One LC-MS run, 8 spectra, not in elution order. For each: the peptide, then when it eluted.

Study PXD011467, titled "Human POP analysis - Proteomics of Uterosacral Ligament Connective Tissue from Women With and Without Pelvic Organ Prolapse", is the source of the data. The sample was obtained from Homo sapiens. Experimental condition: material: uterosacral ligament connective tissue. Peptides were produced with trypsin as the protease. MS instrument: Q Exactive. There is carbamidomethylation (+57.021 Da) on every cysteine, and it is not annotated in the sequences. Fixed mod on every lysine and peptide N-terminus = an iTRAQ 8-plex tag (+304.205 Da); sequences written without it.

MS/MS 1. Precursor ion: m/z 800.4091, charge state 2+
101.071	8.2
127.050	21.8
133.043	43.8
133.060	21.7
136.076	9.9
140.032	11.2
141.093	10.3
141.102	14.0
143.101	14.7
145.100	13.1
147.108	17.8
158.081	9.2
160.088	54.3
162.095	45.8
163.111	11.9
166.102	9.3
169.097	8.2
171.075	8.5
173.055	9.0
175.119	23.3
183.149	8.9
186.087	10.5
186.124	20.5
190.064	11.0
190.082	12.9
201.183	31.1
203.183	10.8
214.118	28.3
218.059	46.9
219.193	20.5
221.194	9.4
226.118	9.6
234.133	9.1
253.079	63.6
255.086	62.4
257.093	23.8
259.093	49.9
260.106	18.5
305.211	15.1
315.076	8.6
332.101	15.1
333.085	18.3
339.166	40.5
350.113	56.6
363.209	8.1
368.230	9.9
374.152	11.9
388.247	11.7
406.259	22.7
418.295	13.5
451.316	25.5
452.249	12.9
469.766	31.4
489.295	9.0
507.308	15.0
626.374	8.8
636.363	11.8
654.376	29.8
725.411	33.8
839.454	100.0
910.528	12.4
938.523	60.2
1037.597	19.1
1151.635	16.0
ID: TTFANVVNVCGN (confidence 99%)
Peak labels: {"133.043": "Imm-C(cam)", "133.060": "y1", "173.055": "y2-NH3", "190.082": "y2", "305.211": "cleaved tag", "332.101": "y3-H2O", "333.085": "y3-NH3", "350.113": "y3", "374.152": "int(NVC)", "406.259": "b1", "489.295": "b2-H2O", "507.308": "b2", "636.363": "b3-H2O", "654.376": "b3", "725.411": "b4", "839.454": "b5", "910.528": "a6", "938.523": "b6", "1037.597": "b7", "1151.635": "b8"}
Eluted at 57.5 min

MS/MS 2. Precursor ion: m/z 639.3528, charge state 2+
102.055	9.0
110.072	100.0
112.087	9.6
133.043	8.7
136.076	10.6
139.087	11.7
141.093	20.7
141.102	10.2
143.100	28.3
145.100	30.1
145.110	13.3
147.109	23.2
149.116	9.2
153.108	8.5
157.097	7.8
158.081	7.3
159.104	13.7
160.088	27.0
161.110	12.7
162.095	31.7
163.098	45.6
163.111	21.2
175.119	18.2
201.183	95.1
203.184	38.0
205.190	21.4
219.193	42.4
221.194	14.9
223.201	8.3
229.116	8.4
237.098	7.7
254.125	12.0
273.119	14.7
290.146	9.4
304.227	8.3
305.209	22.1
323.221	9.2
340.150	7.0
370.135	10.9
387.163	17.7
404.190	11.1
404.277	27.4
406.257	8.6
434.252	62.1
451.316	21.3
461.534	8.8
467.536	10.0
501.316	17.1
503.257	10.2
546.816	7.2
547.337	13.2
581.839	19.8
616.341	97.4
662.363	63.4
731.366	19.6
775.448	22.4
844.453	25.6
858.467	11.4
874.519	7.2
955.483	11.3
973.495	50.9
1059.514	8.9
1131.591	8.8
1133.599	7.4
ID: EIDLVNRD (confidence 99%)
Peak labels: {"102.055": "Imm-E", "112.087": "Imm-R-NH3", "273.119": "y2-NH3", "290.146": "y2", "387.163": "y3-NH3", "404.190": "y3", "406.257": "a1", "434.252": "b1", "503.257": "y4", "547.337": "b2", "616.341": "y5", "662.363": "b3", "731.366": "y6", "775.448": "b4", "844.453": "y7", "874.519": "b5"}
Eluted at 36.9 min

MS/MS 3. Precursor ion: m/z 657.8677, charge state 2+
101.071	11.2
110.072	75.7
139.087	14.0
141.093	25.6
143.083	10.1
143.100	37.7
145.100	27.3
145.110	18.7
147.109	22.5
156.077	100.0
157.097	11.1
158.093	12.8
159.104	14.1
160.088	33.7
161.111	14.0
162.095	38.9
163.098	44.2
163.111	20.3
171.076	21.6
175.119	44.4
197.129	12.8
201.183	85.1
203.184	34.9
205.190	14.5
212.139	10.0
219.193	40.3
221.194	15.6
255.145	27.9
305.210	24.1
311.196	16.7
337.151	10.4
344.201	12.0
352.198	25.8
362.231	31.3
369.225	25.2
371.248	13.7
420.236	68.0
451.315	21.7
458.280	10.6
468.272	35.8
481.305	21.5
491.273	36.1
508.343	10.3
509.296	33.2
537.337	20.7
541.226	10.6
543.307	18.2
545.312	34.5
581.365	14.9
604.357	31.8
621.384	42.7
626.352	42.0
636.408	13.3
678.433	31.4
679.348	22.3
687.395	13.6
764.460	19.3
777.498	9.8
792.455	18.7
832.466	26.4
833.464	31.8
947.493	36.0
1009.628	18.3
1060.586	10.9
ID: DALTQINVH (confidence 98%)
Peak labels: {"101.071": "Imm-Q", "110.072": "Imm-H", "156.077": "y1", "255.145": "y2", "305.210": "cleaved tag", "420.236": "b1", "491.273": "b2", "604.357": "b3", "687.395": "b4-H2O", "833.464": "b5", "1060.586": "b7"}
Eluted at 38.8 min

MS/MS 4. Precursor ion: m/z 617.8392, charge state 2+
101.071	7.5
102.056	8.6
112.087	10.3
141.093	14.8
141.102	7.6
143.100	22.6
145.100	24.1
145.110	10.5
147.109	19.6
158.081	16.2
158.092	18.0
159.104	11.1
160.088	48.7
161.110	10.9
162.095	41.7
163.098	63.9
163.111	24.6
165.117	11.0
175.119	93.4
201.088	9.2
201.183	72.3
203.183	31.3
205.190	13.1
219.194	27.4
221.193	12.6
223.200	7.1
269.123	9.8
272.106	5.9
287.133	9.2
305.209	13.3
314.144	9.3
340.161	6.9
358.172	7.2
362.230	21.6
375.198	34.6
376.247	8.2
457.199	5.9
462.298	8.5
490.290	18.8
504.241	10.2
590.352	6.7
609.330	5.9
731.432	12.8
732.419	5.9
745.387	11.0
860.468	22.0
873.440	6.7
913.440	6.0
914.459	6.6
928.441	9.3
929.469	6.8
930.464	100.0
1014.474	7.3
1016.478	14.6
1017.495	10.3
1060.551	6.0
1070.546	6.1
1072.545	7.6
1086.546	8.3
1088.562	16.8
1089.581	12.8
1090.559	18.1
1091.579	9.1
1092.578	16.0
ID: GQQLQ[+0.9840]AER (confidence 98%)
Peak labels: {"101.071": "Imm-Q", "102.056": "Imm-E", "112.087": "Imm-R-NH3", "158.092": "y1-NH3", "175.119": "y1", "287.133": "y2-NH3", "305.209": "cleaved tag", "358.172": "y3-NH3", "362.230": "b1", "375.198": "y3", "462.298": "a2", "490.290": "b2", "504.241": "y4", "590.352": "a3", "609.330": "parent-NH3²⁺", "731.432": "b4", "745.387": "y6", "860.468": "b5", "873.440": "y7", "1060.551": "b7"}
Eluted at 16.2 min

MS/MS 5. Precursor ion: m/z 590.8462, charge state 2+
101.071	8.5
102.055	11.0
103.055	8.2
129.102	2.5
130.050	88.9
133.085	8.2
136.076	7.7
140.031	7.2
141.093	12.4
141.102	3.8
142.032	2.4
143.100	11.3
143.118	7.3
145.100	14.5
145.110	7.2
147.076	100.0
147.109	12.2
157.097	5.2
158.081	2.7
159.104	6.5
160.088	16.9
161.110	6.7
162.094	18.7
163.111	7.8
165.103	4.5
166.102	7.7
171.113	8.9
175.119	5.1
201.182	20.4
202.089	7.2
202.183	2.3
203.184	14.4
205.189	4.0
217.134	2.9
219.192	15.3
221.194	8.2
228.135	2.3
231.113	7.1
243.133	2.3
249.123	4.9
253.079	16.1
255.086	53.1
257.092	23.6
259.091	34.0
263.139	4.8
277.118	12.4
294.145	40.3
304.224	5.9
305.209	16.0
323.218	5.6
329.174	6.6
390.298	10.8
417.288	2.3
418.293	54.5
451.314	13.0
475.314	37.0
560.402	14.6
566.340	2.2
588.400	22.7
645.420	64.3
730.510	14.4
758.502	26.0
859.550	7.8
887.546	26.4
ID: LGLGLEFQ (confidence 99%)
Peak labels: {"101.071": "Imm-Q", "102.055": "Imm-E", "130.050": "y1-NH3", "143.118": "int(GL-CO)", "147.076": "y1", "171.113": "int(GL)", "228.135": "int(GLG)", "243.133": "int(LE)", "277.118": "y2-NH3", "294.145": "y2", "305.209": "cleaved tag", "390.298": "a1", "418.293": "b1", "475.314": "b2", "560.402": "a3", "588.400": "b3", "645.420": "b4", "730.510": "a5", "758.502": "b5", "859.550": "a6", "887.546": "b6"}
Eluted at 78.1 min

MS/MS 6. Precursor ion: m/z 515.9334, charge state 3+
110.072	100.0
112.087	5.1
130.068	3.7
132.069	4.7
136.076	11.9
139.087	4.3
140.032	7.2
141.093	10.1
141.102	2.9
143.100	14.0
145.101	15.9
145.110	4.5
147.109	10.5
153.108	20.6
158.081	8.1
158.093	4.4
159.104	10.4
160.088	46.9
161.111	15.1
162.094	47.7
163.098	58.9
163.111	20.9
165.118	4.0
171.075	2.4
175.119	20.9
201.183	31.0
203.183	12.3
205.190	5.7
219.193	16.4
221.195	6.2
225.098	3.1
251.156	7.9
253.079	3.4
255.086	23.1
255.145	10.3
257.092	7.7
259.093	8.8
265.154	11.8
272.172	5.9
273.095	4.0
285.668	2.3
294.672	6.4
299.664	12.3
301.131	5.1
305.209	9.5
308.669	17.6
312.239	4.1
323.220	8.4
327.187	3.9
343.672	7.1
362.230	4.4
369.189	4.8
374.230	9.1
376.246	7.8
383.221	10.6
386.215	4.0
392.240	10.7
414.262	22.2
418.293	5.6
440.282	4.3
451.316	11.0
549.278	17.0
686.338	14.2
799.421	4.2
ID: SHSMIHYNPR (confidence 99%)
Peak labels: {"110.072": "Imm-H", "112.087": "Imm-R-NH3", "136.076": "Imm-Y", "158.093": "y1-NH3", "175.119": "y1", "255.145": "y2-NH3", "265.154": "b2²⁺", "272.172": "y2", "299.664": "b3-H2O²⁺", "308.669": "b3²⁺", "343.672": "y5²⁺", "369.189": "y3-NH3", "386.215": "y3", "549.278": "y4", "686.338": "y5", "799.421": "y6"}
Eluted at 23.7 min

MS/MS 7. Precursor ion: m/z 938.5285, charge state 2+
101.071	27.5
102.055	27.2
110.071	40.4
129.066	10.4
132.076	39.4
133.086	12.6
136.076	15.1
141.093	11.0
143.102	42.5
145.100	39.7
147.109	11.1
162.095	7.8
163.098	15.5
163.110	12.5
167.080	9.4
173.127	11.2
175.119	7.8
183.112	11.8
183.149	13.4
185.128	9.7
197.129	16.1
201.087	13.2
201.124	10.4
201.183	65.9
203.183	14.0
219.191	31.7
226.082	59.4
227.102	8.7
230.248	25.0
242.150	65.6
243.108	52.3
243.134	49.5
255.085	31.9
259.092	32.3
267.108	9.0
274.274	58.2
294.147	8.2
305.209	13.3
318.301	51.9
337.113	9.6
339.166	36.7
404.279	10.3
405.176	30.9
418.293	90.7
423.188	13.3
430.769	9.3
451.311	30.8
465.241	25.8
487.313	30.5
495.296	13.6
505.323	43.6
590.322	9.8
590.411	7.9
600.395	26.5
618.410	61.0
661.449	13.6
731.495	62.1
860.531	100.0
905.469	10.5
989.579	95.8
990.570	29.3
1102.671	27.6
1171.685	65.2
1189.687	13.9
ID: LSLLEELSLAENQL (confidence 99%)
Peak labels: {"101.071": "Imm-Q", "102.055": "Imm-E", "242.150": "y2-H2O", "243.134": "y2-NH3", "305.209": "cleaved tag", "418.293": "b1", "487.313": "b2-H2O", "505.323": "b2", "590.411": "a3", "600.395": "b3-H2O", "618.410": "b3", "731.495": "b4", "860.531": "b5", "989.579": "b6", "1102.671": "b7", "1171.685": "b8-H2O", "1189.687": "b8"}
Eluted at 106.3 min

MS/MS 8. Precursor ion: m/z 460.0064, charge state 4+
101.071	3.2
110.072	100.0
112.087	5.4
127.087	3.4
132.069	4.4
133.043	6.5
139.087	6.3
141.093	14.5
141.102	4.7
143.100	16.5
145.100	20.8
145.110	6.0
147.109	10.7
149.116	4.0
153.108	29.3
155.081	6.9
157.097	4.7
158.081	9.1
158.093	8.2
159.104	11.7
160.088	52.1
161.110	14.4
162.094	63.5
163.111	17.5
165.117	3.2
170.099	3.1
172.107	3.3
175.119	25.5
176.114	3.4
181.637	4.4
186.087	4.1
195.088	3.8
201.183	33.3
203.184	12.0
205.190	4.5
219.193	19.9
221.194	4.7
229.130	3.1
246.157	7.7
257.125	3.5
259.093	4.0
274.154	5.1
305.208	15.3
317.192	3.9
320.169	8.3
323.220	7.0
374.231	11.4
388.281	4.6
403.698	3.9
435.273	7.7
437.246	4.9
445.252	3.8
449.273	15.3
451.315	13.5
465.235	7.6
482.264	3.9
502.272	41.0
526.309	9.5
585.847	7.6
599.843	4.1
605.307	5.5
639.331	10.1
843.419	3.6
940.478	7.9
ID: CKPGFHGQAAR (confidence 99%)
Peak labels: {"101.071": "Imm-Q", "110.072": "Imm-H", "112.087": "Imm-R-NH3", "133.043": "Imm-C(cam)", "158.093": "y1-NH3", "175.119": "y1", "229.130": "y2-NH3", "246.157": "y2", "257.125": "int(GQA)", "317.192": "y3", "320.169": "y6²⁺", "437.246": "a1", "445.252": "y4", "449.273": "b2²⁺", "465.235": "b1", "502.272": "y5", "526.309": "b4²⁺", "599.843": "b5²⁺", "639.331": "y6", "843.419": "y8", "940.478": "y9"}
Eluted at 19.9 min